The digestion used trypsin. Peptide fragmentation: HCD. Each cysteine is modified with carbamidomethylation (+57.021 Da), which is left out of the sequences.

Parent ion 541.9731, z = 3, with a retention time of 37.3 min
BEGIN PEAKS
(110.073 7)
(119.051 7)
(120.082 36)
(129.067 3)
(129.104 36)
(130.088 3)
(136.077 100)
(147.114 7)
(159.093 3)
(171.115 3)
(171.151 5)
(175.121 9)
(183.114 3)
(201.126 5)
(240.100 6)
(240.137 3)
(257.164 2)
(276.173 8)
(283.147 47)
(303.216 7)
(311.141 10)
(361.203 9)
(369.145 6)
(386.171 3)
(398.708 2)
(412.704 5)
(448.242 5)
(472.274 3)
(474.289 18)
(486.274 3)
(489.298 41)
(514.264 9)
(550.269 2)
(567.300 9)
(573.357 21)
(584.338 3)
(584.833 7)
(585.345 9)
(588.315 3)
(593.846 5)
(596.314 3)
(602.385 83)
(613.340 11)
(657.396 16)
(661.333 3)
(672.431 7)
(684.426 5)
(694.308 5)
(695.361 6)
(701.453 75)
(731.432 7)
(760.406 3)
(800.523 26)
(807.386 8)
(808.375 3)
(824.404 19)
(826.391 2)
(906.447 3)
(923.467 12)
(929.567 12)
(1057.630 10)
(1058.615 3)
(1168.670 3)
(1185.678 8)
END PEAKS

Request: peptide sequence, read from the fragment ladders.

The precursor ion (m/z 541.9731, charge 3+) has a neutral mass of 1622.897 Da.

The y series is read from the C-terminus and starts from water plus a proton (19.018):
y1 147.114: +128.096 = K
y2 303.216: +156.102 = R
y3 489.298: +186.082 = W
y4 602.385: +113.087 = L/I
y5 701.453: +99.068 = V
y6 800.523: +99.070 = V
y7 929.567: +129.044 = E
y8 1057.630: +128.063 = Q
y9 1185.678: +128.048 = Q
From the final y ion to the full peptide (MH+): 438.23 = an unresolved gap

b series read N-terminus first; origin at a proton (1.007):
b2 311.141: +310.134 = possibly F + Y
b4 567.300: +256.159 = possibly K + Q
b5 695.361: +128.061 = Q
b6 824.404: +129.043 = E
b7 923.467: +99.063 = V

From b 311.141, y 1185.678 and the neutral mass: 128.09 = K

Partial sequence: <gap 310.134>KQQEVVLWRK. L is written for L/I.

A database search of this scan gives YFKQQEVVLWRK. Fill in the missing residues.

Gap 310.134 -> YF (310.132)
Whole peptide: calculated 1622.893 Da, measured 1622.897.

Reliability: firm
Assignments:
- immonium F, 120.08
- y1-H2O, 129.10
- y1-NH3, 130.09
- immonium Y, 136.08
- y1, 147.11
- immonium W, 159.09
- internal KQ, 257.16
- internal FK, 276.17
- a2, 283.15
- y2, 303.22
- b2, 311.14
- internal QQE, 386.17
- b6^2, 412.70
- y3-NH3, 472.27
- y3, 489.30
- internal KQQE, 514.26
- b4-NH3, 550.27
- b4, 567.30
- y9-H2O^2, 584.34
- y9-NH3^2, 584.83
- y4, 602.39
- y10^2, 657.40
- y5-NH3, 684.43
- b5, 695.36
- y5, 701.45
- y6, 800.52
- b6-NH3, 807.39
- b6, 824.40
- b7-NH3, 906.45
- b7, 923.47
- y7, 929.57
- y8, 1057.63
- y9-NH3, 1168.67
- y9, 1185.68